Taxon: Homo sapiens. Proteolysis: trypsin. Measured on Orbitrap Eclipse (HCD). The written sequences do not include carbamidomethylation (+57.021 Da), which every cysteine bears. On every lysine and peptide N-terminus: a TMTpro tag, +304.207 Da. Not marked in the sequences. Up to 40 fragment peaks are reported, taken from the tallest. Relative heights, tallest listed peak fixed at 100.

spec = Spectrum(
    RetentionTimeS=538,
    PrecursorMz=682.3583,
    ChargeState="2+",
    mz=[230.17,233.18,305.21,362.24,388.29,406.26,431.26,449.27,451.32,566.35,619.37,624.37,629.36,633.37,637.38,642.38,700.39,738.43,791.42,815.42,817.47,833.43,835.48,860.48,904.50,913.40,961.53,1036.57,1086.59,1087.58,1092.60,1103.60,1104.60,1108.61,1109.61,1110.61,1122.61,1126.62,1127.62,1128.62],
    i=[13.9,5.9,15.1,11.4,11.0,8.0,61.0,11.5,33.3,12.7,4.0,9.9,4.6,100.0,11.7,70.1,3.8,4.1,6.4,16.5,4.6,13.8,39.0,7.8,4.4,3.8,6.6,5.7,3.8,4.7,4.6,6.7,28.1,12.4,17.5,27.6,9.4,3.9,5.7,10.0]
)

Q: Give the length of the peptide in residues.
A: A total of 7 residues.

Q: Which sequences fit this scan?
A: GS[+79.9663]PTADK (confidence 0.99)

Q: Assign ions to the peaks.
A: cleaved tag at 305.21; b(1) at 362.24; b(2)-H3PO4 at 431.26; y(1) at 451.32; y(2) at 566.35; y(3)-H2O at 619.37; b(4)-H3PO4 at 629.36; parent-H3PO4^2 at 633.37; y(3) at 637.38; b(5)-H3PO4 at 700.39; y(4) at 738.43; b(6)-H3PO4 at 815.42; y(5)-H2O at 817.47; y(5) at 835.48; y(6)-H3PO4 at 904.50; b(6) at 913.40

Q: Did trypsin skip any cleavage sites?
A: None.

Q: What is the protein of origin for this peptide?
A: Isoform 2 of Zinc finger protein DPF3 (DPF3, Q92784-2), residues 347 to 353; the same sequence is also encoded elsewhere (other genes: 2).

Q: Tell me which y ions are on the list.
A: y1, y2, y3, y4 and y5.